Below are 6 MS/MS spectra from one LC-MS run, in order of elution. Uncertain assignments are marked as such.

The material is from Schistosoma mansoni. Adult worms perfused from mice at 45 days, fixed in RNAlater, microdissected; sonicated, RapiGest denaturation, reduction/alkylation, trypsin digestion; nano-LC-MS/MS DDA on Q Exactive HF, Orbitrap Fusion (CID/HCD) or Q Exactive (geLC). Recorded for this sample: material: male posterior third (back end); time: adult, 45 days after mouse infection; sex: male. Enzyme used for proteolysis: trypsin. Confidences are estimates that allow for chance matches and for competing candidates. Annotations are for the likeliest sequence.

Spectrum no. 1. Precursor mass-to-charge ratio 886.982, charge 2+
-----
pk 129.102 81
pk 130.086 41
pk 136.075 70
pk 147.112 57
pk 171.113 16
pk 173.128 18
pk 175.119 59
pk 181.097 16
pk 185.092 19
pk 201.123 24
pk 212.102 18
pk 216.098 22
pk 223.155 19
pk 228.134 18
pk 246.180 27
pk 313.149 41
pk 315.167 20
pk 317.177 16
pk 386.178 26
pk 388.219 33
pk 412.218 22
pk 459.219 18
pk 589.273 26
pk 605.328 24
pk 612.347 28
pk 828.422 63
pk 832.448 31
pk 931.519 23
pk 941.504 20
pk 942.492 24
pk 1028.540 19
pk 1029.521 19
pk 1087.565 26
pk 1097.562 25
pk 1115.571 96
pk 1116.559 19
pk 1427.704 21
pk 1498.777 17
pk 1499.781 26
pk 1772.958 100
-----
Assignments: 1115.571 -> b10, 129.102 -> y1-H2O, 828.422 -> b7, 147.112 -> y1, 313.149 -> internal-PTN, 130.086 -> y1-NH3, 612.347 -> b5, 246.180 -> y2, 386.178 -> b3, 1097.562 -> b10-H2O, 412.218 -> internal-PTNV, 1427.704 -> b13, 941.504 -> b8, 315.167 -> internal-TNV, 1028.540 -> b9
Top candidate: RNDIISEISSPTNVVK with an M+1 precursor [99%]

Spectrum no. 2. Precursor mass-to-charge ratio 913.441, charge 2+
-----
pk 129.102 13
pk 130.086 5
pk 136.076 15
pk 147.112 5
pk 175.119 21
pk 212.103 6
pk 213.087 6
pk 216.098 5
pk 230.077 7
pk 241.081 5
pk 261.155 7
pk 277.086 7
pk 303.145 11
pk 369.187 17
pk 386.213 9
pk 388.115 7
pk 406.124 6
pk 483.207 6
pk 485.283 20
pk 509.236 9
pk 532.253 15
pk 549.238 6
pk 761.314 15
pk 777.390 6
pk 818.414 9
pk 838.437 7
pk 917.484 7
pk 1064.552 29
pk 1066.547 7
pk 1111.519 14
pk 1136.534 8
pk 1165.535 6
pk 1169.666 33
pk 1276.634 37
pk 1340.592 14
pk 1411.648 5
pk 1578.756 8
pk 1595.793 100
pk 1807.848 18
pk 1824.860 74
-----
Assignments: 1595.793 -> y13, 1824.860 -> precursor, 1276.634 -> y11, 1064.552 -> y9, 175.119 -> y1, 485.283 -> y4, 369.187 -> y3-NH3, 136.076 -> Imm-Y, 532.253 -> internal-DYRP, 761.314 -> b6, 1340.592 -> b11, 818.414 -> y7, 386.213 -> y3, 1578.756 -> y13-NH3, 230.077 -> b2, 917.484 -> y8, 549.238 -> b4, 213.087 -> internal-PD, 212.103 -> internal-PN
Top candidate: NDYRPDFVGFEVPNR with an M+1 precursor [99%]

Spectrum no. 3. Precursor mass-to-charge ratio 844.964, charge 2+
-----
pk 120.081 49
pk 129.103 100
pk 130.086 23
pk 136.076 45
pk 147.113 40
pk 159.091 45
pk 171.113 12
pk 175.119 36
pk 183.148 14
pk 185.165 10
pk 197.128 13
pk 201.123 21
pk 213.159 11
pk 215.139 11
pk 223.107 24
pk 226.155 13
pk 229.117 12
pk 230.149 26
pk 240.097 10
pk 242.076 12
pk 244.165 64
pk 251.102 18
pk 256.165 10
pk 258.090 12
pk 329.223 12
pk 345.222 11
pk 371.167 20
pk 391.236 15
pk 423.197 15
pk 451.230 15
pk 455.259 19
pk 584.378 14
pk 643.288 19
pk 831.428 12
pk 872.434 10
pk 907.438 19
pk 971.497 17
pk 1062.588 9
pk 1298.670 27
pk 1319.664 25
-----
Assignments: 129.103 -> y1-H2O, 244.165 -> y2, 120.081 -> Imm-F, 147.113 -> y1, 230.149 -> b2, 130.086 -> y1-NH3, 971.497 -> b9, 391.236 -> y3, 226.155 -> y2-H2O, 329.223 -> b3, 872.434 -> b8
Top candidate: TKVDGEELVLNVFPK with an M+1 precursor [50%] / TKVDGEELVLN[Deamidated]VFPK [50%]
The 1 Da shift has two readings: isotope or deamidation.

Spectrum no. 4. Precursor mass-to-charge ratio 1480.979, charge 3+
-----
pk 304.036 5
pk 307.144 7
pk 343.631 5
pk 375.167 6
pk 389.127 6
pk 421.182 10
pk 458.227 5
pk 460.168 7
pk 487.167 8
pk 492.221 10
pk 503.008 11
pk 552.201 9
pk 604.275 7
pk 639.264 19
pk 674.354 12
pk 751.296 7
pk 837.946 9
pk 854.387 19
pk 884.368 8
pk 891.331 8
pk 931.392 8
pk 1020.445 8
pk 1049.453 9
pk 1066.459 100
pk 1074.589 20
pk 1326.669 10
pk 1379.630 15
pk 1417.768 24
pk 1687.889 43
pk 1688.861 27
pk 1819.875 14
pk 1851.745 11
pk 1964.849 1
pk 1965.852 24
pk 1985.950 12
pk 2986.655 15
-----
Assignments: 1066.459 -> y9, 1965.852 -> b34-H2O++, 854.387 -> y7, 1379.630 -> y12, 421.182 -> y3, 492.221 -> y4, 552.201 -> b5, 1049.453 -> y9-NH3, 751.296 -> b7, 604.275 -> internal-PYTQN, 307.144 -> y2, 389.127 -> internal-SADD
Top candidate: YSADDAQTYLPYTQNM[Oxidation]DAYLDTYNQVNAKPDSQFANC[Carbamidomethyl]K with an M+1 precursor [20%] / YSADDAQTYLPYTQN[Deamidated]M[Oxidation]DAYLDTYNQVNAKPDSQFANC[Carbamidomethyl]K [10%] / YSADDAQTYLPYTQNM[Oxidation]DAYLDTYN[Deamidated]QVNAKPDSQFANC[Carbamidomethyl]K [10%] / YSADDAQTYLP[Oxidation]YTQNMDAYLDTYNQVNAKPDSQFANC[Carbamidomethyl]K with an M+1 precursor [5%] / none of these [55%]

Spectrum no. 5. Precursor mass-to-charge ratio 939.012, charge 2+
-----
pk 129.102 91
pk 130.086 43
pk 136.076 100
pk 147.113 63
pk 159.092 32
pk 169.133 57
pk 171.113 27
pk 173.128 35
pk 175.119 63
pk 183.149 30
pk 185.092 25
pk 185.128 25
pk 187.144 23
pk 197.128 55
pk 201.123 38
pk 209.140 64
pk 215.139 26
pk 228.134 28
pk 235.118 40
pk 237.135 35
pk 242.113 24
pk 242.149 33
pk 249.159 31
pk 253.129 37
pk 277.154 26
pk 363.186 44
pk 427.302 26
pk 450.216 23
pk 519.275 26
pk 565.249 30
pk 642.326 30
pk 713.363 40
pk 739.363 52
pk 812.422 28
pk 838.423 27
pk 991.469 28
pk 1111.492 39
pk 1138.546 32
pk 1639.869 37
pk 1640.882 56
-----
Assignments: 136.076 -> Imm-Y, 129.102 -> y1-H2O, 147.113 -> y1, 739.363 -> y7, 363.186 -> y3, 130.086 -> y1-NH3, 713.363 -> b6, 249.159 -> a2, 642.326 -> b5, 812.422 -> b7, 838.423 -> y8, 277.154 -> b2, 519.275 -> y5
Top candidate: YLLDHAVLLVGYGVSEK with an M+1 precursor [99%]

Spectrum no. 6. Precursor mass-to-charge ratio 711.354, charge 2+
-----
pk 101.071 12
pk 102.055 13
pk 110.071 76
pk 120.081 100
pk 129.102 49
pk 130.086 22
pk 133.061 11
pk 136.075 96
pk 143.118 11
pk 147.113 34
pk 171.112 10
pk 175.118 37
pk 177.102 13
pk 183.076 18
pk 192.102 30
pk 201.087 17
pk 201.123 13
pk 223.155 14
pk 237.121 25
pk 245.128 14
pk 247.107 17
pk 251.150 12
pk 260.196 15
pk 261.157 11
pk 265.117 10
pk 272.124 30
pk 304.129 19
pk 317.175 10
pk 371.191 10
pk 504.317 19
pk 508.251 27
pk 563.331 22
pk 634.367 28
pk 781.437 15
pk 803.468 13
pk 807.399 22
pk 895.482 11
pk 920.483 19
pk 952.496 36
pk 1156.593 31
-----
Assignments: 120.081 -> Imm-F, 136.075 -> Imm-Y, 175.118 -> y1, 952.496 -> y9, 1156.593 -> y11, 634.367 -> y6, 237.121 -> a2, 563.331 -> y5, 304.129 -> b3-H2O, 247.107 -> b2-H2O, 781.437 -> y7, 895.482 -> y8, 261.157 -> internal-FL, 265.117 -> b2
Top candidate: YTGFGNFAGFLAR with an M+1 precursor [99%]